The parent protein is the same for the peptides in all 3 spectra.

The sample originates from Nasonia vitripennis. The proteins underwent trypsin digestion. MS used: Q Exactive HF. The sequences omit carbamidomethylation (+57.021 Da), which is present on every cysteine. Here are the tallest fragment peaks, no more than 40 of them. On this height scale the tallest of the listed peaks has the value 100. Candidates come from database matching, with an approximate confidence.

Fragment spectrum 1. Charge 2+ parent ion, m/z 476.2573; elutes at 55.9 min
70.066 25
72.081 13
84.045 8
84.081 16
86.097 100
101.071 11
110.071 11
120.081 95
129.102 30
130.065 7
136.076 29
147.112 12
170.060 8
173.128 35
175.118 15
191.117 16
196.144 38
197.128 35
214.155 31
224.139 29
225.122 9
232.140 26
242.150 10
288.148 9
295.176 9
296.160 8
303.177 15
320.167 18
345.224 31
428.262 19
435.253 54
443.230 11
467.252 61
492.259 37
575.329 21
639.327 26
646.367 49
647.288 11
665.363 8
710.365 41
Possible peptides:
1. QLAFM(ox)LGR (0.99)
Identified fragments: 86.097 imm L/I | 120.081 imm F | 467.252 precursor-H2O(2+) | 646.367 y6-CH4SO | 710.365 y6 | 492.259 y4 | 345.224 y3 | 214.155 a2 | 224.139 b2-H2O | 232.140 y2 | 639.327 y5 | 575.329 y5-CH4SO | 428.262 y4-CH4SO | 320.167 y5(2+) | 175.118 y1 | 443.230 b4-NH3 | 101.071 a1 | 242.150 b2 | 295.176 b3-H2O | 225.122 b2-NH3 | 296.160 b3-NH3 | 84.045 imm Q-NH3

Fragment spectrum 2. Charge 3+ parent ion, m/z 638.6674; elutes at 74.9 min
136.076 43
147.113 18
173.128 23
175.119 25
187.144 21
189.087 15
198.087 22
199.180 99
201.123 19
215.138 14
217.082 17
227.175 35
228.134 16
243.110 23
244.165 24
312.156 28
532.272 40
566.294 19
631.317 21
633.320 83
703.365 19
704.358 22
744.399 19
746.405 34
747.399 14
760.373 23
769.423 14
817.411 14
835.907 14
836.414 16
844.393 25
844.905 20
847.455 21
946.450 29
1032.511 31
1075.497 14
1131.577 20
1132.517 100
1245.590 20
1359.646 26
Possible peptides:
1. ILGSALNIGEWGHEYVR (0.99)
Identified fragments: 1132.517 y9 | 199.180 a2 | 136.076 imm Y | 227.175 b2 | 946.450 y7 | 1359.646 y11 | 175.119 y1 | 760.373 y6 | 1245.590 y10 | 566.294 y4 | 228.134 LN internal | 836.414 y15-NH3(2+) iso1 | 1075.497 y8 | 835.907 y15-NH3(2+)

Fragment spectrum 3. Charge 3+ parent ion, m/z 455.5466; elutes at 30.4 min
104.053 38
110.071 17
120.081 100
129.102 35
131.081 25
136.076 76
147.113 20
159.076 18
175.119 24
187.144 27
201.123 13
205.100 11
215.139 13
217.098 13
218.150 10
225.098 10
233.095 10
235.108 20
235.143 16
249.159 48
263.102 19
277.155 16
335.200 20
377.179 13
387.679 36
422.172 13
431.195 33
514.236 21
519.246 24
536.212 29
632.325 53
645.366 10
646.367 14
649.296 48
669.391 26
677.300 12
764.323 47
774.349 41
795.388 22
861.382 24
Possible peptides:
1. GTMTLSPYHSDR (0.99)
Identified fragments: 136.076 imm Y | 774.349 y6 | 104.053 imm M | 387.679 y6(2+) | 431.195 y7(2+) | 131.081 a2 | 861.382 y7 | 175.119 y1 | 514.236 y4 | 159.076 b2 | 110.071 imm H | 377.179 y3 | 677.300 y5

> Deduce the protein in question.
26S proteasome non-ATPase regulatory subunit 2 (100121377, A0A7M7GEY0).

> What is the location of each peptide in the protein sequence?
ILGSALNIGEWGHEYVR (126-142), QLAFMLGR (276-283), GTMTLSPYHSDR (760-771).

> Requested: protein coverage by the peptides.
Coverage: 37 of 893 residues, 4%.